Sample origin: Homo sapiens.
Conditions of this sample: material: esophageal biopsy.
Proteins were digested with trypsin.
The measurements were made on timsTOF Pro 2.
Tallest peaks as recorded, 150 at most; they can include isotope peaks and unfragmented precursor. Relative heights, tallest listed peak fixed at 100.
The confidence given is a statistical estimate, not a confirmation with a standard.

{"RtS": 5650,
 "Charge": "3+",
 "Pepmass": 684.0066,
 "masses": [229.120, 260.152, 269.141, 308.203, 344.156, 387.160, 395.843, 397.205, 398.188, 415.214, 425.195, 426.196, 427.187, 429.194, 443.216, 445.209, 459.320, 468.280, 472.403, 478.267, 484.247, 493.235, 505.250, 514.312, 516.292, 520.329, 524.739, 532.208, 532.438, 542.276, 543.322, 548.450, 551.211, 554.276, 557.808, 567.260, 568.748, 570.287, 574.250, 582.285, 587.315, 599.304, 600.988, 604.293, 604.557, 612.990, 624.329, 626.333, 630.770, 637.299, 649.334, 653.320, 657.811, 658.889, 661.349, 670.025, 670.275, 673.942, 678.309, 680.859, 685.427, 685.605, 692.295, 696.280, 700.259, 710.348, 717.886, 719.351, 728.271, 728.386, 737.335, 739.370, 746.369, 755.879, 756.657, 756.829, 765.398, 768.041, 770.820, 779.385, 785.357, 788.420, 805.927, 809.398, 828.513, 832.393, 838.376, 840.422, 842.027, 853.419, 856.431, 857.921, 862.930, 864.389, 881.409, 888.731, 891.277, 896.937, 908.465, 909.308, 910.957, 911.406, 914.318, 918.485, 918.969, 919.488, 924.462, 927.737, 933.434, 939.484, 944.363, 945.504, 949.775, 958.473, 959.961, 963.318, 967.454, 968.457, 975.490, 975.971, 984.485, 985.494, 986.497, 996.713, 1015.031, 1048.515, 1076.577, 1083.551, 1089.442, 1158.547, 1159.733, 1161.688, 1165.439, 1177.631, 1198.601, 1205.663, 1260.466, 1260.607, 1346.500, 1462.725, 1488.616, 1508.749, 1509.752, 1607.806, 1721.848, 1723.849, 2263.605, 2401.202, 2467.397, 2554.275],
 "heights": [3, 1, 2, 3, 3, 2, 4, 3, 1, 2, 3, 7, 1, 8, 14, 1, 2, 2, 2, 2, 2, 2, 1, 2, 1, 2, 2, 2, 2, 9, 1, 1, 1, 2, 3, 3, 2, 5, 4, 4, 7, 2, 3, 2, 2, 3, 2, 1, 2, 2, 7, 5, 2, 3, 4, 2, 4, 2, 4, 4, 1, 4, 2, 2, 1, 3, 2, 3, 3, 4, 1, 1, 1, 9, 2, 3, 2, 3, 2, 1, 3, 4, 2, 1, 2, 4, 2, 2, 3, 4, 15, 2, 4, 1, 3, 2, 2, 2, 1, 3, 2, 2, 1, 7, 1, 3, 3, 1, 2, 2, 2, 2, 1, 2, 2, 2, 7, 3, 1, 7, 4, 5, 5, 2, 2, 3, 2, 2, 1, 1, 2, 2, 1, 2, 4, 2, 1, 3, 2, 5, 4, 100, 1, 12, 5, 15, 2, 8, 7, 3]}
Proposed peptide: VDIDVPDVNVQGPDW(kyn)HLK (prob. 30%)
Precursor neutral mass: 2048.998 Da
What each peak is:
mz,ion
415.21,a4
425.20,b4-18
426.20,PDVN internal
443.22,b4
542.28,b5
587.32,y4
599.30,y10^2
653.32,PDVNVQ internal
746.37,y13-17^2
853.42,b8
856.43,y7
918.49,y16^2
967.45,b9
968.46,b9+i
975.97,y17^2
984.49,y8
985.49,y8+i
986.50,y8+2i
1048.52,b10-18
1083.55,y9
1508.75,y13
1509.75,y13+i
1607.81,y14